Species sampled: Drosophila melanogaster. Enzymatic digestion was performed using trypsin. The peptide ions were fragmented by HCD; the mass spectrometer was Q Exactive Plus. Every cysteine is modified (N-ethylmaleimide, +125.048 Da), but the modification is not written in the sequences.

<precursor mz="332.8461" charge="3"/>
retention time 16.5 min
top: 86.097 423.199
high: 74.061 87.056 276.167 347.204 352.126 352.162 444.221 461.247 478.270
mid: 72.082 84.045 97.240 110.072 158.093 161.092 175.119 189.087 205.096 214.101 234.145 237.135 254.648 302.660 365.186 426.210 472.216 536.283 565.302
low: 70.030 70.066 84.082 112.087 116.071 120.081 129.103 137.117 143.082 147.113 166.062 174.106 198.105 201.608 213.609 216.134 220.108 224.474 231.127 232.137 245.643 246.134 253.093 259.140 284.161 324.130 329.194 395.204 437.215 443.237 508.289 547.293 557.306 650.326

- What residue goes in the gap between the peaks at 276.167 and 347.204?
  The step is 71.037; alanine (A) has residue mass 71.037 and matches it.

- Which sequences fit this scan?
    VHDALNATR [secure]

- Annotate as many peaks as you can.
  y1	175.119
y2	276.167
y3	347.204
y3(2+)	174.106
y4	461.247
y4(2+)	231.127
b2	237.135
b3	352.162
b4	423.199
b5	536.283
b6	650.326
y1-NH3	158.093
y2-NH3	259.140
y3-H2O	329.194
y4-H2O	443.237
y4-NH3	444.221
y5-NH3	557.306
a4	395.204
a5	508.289
internal-HD	253.093
internal-HDA	324.130
internal-HDAL	437.215
immonium V	72.082
immonium T	74.061
immonium L/I	86.097
immonium N	87.056
immonium H	110.072
immonium R-NH3	112.087

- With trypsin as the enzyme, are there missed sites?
  There are none.

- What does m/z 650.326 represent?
  m/z 650.326 is due to b6, that is, the first 6 residues (VHDALN), charge 1+.